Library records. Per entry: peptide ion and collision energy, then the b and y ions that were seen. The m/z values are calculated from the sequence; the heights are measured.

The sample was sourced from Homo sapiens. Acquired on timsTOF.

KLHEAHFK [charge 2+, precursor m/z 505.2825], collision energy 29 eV
294.1812 881 "y(2)",
431.2401 436 "y(3)",
502.2773 386 "y(4)",
579.3250 921 "b(5)",
631.3198 842 "y(5)",
716.3839 297 "b(6)",
768.3787 1000 "y(6)",
881.4628 980 "y(7)"

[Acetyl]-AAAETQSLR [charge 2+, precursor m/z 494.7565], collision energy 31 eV
185.0921 190 "b(2)",
375.2350 193 "y(3)",
385.1718 95 "b(4)",
503.2936 197 "y(4)",
604.3413 352 "y(5)",
733.3839 1000 "y(6)",
804.4210 177 "y(7)",
875.4581 103 "y(8)"

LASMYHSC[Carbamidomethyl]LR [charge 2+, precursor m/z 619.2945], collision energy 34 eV
272.1605 1000 "b(3)",
535.2657 738 "y(4)",
672.3246 897 "y(5)",
703.3232 84 "b(6)",
835.3879 430 "y(6)",
966.4284 551 "y(7)",
1053.4604 580 "y(8)",
1063.4700 252 "b(9)"

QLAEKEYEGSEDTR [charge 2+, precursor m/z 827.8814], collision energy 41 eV
242.1499 813 "b(2)",
276.1666 972 "y(2)",
607.2682 729 "y(5)",
664.2897 439 "y(6)",
793.3323 421 "y(7)",
956.3956 1000 "y(8)",
1085.4382 748 "y(9)"